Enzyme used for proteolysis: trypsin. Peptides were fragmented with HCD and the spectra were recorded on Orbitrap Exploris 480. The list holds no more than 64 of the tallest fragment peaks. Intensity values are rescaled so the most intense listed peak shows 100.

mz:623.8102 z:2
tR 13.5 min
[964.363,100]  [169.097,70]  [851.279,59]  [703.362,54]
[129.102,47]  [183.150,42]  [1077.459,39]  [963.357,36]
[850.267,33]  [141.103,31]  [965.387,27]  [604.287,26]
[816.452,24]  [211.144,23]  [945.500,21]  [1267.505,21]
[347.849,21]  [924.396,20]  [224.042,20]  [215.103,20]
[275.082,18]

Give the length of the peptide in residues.
Its length is 11 residues.

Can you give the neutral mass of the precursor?
A neutral mass of 1245.606 Da follows from (m/z − 1.00728) × 2.

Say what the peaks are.
604.287 y5
703.362 y6
816.452 y7
945.500 y8
215.103 b2
129.102 y1-H2O

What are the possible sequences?
* VDSEIVENDVK - almost certain, 99%

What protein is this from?
Putative selenate reductase subunit YgfK (ygfK, A0A2A5TG48), residues 588 to 598.